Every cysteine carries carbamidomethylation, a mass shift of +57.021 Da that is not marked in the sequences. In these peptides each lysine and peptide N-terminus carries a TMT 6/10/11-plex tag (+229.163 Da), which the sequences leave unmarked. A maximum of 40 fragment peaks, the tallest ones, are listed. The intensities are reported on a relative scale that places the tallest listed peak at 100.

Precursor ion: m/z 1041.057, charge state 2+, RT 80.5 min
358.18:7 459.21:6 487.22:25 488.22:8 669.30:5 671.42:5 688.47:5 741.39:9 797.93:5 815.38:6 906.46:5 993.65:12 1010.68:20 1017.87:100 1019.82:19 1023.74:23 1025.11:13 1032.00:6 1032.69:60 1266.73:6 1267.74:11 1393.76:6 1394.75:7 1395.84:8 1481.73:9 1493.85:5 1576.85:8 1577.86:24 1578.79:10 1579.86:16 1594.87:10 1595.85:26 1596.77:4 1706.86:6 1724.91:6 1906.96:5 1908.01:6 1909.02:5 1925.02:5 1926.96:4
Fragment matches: 688.47 is y6, 906.46 is y8, 1266.73 is y12, 1394.75 is y13, 1481.73 is y14, 1594.87 is y15, 797.93 is y15++, 358.18 is b1, 487.22 is b2, 815.38 is b5, 1393.76 is b11, 1906.96 is b16, 671.42 is y6-NH3, 1576.85 is y15-H2O, 1577.86 is y15-NH3, 1706.86 is y16-NH3, 669.30 is b4-H2O, 459.21 is a2, 741.39 is y7-H2O or y14++, 1032.00 is precursor-H2O++, 1578.79 is y15-NH3 iso1, 1908.01 is b16 iso1
Likeliest peptide: QEP(ox)SQGTTTFAVTSILR (confidence 85%)
Molecular formula: C87[13C]4H150N23[15N]O31; Calculated mass: 2080.1003 Da; Share of listed intensity explained: 34%; Backbone bonds with an ion: 8 of 16; Protein match: Immunoglobulin heavy constant alpha 1 (IGHA1, P01876); Protein positions: 283-299; Organism: Homo sapiens; Order not shown by the fragments: G6-T9, F10-A11, V12-L16

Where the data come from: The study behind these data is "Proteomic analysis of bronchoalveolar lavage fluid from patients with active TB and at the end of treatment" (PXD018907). The sample was taken from Homo sapiens. Recorded for this sample: material: bronchoalveolar lavage fluid supernatant; mixed groups: active TB pretreatment and end of treatment in one TMT set; extract: albumin and IgG depleted, C18 StageTip fractionated peptides; fraction: fraction 6. Digestion of the proteins employed trypsin. The instrument in this experiment was Orbitrap Fusion Lumos; ions were fragmented by CID. MS2 resolution: low (0.5 m/z tolerance).